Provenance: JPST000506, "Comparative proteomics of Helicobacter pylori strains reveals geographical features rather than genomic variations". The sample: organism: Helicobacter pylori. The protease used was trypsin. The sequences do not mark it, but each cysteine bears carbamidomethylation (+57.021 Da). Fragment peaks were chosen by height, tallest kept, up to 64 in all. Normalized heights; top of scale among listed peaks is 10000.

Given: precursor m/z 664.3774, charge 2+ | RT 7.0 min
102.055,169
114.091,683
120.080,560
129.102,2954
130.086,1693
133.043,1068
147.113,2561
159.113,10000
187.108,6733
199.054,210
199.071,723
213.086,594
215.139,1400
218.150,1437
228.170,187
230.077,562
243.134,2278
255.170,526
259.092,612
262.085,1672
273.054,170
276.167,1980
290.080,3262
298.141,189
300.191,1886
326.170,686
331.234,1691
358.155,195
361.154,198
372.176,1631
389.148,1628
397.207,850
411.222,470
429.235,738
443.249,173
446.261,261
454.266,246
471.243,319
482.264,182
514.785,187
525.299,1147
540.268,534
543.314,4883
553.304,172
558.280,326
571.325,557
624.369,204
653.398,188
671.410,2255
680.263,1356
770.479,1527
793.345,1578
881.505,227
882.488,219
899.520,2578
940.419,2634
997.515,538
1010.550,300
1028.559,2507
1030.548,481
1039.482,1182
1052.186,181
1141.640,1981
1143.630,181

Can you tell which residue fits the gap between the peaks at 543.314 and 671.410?
Taking the difference yields 128.096, in agreement with lysine (K), residue mass 128.095.

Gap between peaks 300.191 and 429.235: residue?
The gap amounts to 129.044; the matching residue is glutamate (E) at residue mass 129.043.

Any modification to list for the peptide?
Negative.

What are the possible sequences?
SVLEEVKPDLAK
Probability correct: 0.99
Not ruled out: none in contention

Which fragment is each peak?
a2	159.113
b2	187.108
y5	543.314
y1-H2O	129.102
y8	899.520
y1	147.113
y9	1028.559
LE internal	243.134
y6	671.410
y10	1141.640
b3	300.191
y1-NH3	130.086
y3	331.234
LEE internal	372.176
y7	770.479
y2	218.150
LE-CO internal	215.139
y5-H2O	525.299
PDLA internal	397.207
b4	429.235
PDL internal	326.170
EE internal	259.092
PD internal	213.086
y10++	571.325
b9	997.515
b5-H2O	540.268
b4-H2O	411.222
b5	558.280
VLEE internal	471.243
y9-H2O	1010.550
y4	446.261
EVKP internal	454.266
y8-H2O	881.505
b8	882.488
y6-H2O	653.398
y9++	514.785
VK internal	228.170
E immonium	102.055
Likely co-fragmented peptide: CEVFLCEDTR, charge 2, m/z 664.78; its peaks: y2 276.167, b2 290.080, b3 389.148, y5 680.263, y7 940.419, y8 1039.482